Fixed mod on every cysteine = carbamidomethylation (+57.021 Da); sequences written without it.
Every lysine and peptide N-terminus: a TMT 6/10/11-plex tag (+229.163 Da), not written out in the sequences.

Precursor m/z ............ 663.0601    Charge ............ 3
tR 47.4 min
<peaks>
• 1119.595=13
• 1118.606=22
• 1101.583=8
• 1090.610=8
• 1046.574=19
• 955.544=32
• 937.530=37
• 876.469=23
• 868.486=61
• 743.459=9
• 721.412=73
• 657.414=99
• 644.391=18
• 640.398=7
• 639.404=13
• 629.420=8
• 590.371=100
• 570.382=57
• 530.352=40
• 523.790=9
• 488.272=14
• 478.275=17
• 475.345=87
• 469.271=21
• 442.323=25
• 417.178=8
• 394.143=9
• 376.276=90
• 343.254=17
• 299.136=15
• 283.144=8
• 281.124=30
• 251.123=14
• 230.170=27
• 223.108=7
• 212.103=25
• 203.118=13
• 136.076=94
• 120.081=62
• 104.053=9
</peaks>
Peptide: TPYLGDVAVVVNPGK
Confidence: 0.90
Mass error: +1.5 ppm
Share of listed intensity explained: 26%
Bonds covered: 6 of 14
Species: Rattus norvegicus
Order taken from the database: T1-D6, V7-A8, P13-G14
Marked peaks:
mz,ion
136.076,Imm-Y
376.276,y1
530.352,y3
230.170,tag ion
876.469,b6
1046.574,b8
644.391,y4
743.459,y5

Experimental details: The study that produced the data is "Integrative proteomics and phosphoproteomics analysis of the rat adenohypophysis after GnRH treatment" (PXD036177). The sample originates from Rattus norvegicus. Sample details: material: adenohypophysis; multiplexed conditions: negative control and GnRH (gonadorelin) treated. Protein cleavage by trypsin. Instrument: Q Exactive HF; fragmentation: HCD.